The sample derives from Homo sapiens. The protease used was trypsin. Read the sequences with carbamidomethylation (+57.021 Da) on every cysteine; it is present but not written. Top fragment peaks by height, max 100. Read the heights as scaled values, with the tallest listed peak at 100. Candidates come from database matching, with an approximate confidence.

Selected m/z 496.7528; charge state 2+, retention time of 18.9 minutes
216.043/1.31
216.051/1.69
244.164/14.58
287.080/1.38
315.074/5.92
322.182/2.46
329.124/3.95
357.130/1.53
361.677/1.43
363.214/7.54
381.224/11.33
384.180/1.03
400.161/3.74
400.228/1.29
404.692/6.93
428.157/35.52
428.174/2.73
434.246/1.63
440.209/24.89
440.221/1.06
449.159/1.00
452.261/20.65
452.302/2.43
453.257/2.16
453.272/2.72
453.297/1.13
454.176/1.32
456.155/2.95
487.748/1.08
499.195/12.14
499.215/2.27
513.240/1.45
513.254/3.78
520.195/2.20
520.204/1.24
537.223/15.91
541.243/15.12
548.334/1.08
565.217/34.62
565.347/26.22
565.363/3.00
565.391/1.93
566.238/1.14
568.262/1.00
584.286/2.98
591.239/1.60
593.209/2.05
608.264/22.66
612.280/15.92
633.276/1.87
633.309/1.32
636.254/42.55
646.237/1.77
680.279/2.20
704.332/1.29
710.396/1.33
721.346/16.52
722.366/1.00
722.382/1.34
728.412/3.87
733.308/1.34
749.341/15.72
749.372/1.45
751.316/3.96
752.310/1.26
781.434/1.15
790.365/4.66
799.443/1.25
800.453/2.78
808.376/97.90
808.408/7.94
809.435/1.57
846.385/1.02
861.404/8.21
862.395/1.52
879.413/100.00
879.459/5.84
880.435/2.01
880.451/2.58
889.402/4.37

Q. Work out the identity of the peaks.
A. Y(ph) immonium (216.043) | y2 (244.164) | int(AY(+79.97)-CO) (287.080) | int(AY(+79.97)) (315.074) | y3-H2O (363.214) | y3 (381.224) | a3 (400.161) | y6 2+ (404.692) | b3 (428.157) | y7 2+ (440.209) | y4 (452.261) | parent-H2O 2+ (487.748) | int(AY(+79.97)IA) (499.195) | b4 (541.243) | int(Y(+79.97)IAH) (565.217) | y5 (565.347) | a5 (584.286) | b5 (612.280) | a6 (721.346) | b6 (749.341) | y6 (808.376) | b7 (846.385) | y7-NH3 (862.395) | y7 (879.413)

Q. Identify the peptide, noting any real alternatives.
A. LAY(+79.97)IAHPK
ID confidence: very strong